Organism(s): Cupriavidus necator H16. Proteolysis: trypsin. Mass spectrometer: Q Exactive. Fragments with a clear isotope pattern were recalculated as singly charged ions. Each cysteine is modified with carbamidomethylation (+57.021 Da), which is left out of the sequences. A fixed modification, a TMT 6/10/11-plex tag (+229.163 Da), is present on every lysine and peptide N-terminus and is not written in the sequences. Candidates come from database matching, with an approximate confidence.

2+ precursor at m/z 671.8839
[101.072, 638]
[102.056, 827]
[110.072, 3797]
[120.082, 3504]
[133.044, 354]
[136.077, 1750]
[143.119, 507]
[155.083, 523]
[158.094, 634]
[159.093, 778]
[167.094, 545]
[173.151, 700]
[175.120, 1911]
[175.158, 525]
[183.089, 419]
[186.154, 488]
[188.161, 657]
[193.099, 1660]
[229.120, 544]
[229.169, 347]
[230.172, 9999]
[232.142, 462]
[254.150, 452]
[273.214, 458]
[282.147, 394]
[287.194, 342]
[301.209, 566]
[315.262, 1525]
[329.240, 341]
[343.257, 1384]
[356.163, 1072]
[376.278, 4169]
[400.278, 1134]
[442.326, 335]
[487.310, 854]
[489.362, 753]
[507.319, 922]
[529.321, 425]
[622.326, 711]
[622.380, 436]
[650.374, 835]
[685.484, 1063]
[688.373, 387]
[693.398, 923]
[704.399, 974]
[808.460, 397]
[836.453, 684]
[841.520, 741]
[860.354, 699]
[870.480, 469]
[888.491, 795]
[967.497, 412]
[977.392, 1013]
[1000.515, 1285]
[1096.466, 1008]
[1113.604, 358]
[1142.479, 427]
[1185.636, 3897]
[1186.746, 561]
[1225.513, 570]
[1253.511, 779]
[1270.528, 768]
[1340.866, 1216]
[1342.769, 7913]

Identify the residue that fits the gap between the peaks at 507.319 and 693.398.
The residue mass of tryptophan (W) is 186.079, which matches the gap of 186.079.

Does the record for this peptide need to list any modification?
No reportable modification.

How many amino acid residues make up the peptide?
The peptide has 7 residues.

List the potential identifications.
IGSYWMK
Confidence in the match: very strong, 99%

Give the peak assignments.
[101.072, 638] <?>
[102.056, 827] <?>
[110.072, 3797] <?>
[120.082, 3504] <?>
[133.044, 354] <?>
[136.077, 1750] <imm Y>
[143.119, 507] <?>
[155.083, 523] <?>
[158.094, 634] <?>
[159.093, 778] <imm W>
[167.094, 545] <?>
[173.151, 700] <?>
[175.120, 1911] <?>
[175.158, 525] <?>
[183.089, 419] <?>
[186.154, 488] <?>
[188.161, 657] <?>
[193.099, 1660] <?>
[229.120, 544] <?>
[229.169, 347] <?>
[230.172, 9999] <whole tag>
[232.142, 462] <?>
[254.150, 452] <?>
[273.214, 458] <?>
[282.147, 394] <?>
[287.194, 342] <?>
[301.209, 566] <?>
[315.262, 1525] <a1>
[329.240, 341] <?>
[343.257, 1384] <b1>
[356.163, 1072] <?>
[376.278, 4169] <y1>
[400.278, 1134] <b2>
[442.326, 335] <?>
[487.310, 854] <b3>
[489.362, 753] <?>
[507.319, 922] <y2>
[529.321, 425] <?>
[622.326, 711] <?>
[622.380, 436] <a4>
[650.374, 835] <b4>
[685.484, 1063] <?>
[688.373, 387] <?>
[693.398, 923] <y3>
[704.399, 974] <?>
[808.460, 397] <a5>
[836.453, 684] <b5>
[841.520, 741] <?>
[860.354, 699] <?>
[870.480, 469] <?>
[888.491, 795] <?>
[967.497, 412] <b6>
[977.392, 1013] <?>
[1000.515, 1285] <y6>
[1096.466, 1008] <?>
[1113.604, 358] <?>
[1142.479, 427] <?>
[1185.636, 3897] <?>
[1186.746, 561] <?>
[1225.513, 570] <?>
[1253.511, 779] <?>
[1270.528, 768] <?>
[1340.866, 1216] <?>
[1342.769, 7913] <prec>

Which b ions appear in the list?
b1, b2, b3, b4, b5 and b6.